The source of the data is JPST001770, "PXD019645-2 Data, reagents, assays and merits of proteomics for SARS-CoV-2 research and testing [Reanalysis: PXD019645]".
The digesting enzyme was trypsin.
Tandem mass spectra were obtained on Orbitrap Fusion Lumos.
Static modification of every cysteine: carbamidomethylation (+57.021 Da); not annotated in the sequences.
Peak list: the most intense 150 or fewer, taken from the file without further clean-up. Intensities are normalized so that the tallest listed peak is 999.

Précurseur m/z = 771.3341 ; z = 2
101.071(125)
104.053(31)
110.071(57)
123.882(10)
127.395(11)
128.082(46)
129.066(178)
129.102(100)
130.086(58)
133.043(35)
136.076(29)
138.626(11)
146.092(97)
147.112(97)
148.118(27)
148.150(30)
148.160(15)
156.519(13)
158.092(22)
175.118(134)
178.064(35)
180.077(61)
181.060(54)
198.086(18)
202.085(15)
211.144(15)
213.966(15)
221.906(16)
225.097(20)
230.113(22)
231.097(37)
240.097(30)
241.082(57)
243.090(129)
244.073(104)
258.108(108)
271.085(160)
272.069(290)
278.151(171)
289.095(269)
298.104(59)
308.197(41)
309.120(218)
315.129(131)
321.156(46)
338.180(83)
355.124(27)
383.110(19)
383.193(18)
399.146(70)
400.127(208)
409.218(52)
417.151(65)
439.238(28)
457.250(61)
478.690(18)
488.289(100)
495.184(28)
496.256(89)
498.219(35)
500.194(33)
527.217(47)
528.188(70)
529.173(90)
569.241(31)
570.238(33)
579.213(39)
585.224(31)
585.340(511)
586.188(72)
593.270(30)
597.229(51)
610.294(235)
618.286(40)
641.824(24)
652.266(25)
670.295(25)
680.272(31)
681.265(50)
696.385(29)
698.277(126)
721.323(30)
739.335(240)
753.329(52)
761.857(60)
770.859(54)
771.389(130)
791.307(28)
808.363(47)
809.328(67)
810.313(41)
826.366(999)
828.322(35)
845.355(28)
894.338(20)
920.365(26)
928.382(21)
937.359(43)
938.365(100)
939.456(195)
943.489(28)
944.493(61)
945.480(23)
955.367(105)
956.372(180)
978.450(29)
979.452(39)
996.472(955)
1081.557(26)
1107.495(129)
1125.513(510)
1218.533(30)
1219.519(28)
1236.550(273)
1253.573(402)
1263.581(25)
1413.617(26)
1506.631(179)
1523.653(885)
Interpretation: QCQEGLSENSAYR - 0.99
Modified residues: only the fixed ones
Precursor error: -2.6 ppm
Matched intensity: 52%
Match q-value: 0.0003
Residues whose order the peaks leave open: Q1-C2, N9-S10
Interpreted peaks: a1 at 101.071, immonium C(cam) at 133.043, immonium Y at 136.076, y1-NH3 at 158.092, y1 at 175.118, QE-CO internal at 230.113, QE-H2O internal at 240.097, QE internal at 258.108, b2-H2O at 271.085, b2-NH3 at 272.069, b2 at 289.095, QEG internal at 315.129, y2-NH3 at 321.156, y2 at 338.180, b3-H2O at 399.146, b3-NH3 at 400.127, y3 at 409.218, b3 at 417.151, b4-H2O at 528.188, b4-NH3 at 529.173, b5-NH3 at 586.188, y5-NH3 at 593.270, y5 at 610.294, y11-H2O 2+ at 618.286, y6-H2O at 721.323, y6 at 739.335, y7-H2O at 808.363, y7 at 826.366, y8 at 939.456, y9-NH3 at 979.452, y9 at 996.472, y10-H2O at 1107.495, y10 at 1125.513, y11-NH3 at 1236.550, y11 at 1253.573
Likely co-fragmented peptide: EENSHTEQPPLMK (2+), giving y1 at 147.112, y2 at 278.151, y4 at 488.289, y5 at 585.340, b5 at 597.229, y8 at 943.489, b8 at 955.367